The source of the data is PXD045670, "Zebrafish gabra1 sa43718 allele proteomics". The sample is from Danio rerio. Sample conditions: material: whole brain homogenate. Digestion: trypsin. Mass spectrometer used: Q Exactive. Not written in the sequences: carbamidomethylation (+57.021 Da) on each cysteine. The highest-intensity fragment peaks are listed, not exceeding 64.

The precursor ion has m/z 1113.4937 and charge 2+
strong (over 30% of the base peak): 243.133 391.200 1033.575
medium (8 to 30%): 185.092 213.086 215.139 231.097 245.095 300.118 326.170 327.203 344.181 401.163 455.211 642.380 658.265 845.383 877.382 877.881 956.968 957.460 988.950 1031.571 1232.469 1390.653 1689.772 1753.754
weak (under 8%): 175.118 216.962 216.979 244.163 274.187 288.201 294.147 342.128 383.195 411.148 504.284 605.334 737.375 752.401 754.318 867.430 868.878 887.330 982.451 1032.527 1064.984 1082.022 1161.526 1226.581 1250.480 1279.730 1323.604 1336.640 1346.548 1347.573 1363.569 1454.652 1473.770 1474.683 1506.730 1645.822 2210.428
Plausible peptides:
- IETEPSDTQENDDFTLPM(+15.99)K, 99%
PTMs: oxidation on M18; Theoretical neutral mass: 2224.9682 Da; Precursor mass error: +2.1 ppm; Share of listed intensity explained: 53%; Backbone bonds with an ion: 11 of 18; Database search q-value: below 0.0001; Protein: Eukaryotic translation initiation factor 2 subunit 2 (eif2s2, Q6NY78); Organism: Danio rerio
Fragment ions: 294.147 y2+ +M(+15.99)K; 391.200 y3+ +P; 504.284 y4+ +L; 605.334 y5+ +T; 752.401 y6+ +F; 867.430 y7+ +D; 982.451 y8+ +D; 1454.652 y12+; 1753.754 y15+ +PSD; 877.382 y15++; 243.133 b2+ +IE; 344.181 b3+ +T; 327.203 y3-CH4SO+; 1390.653 y12-CH4SO+; 845.383 y15-CH4SO++; 868.878 y15-NH3++; 326.170 b3-H2O+; 455.211 b4-H2O+; 754.318 b7-H2O+; 215.139 a2+; 300.118 int. PSD; 401.163 int. PSDT; 658.265 int. PSDTQE; 877.881 y15++ 13C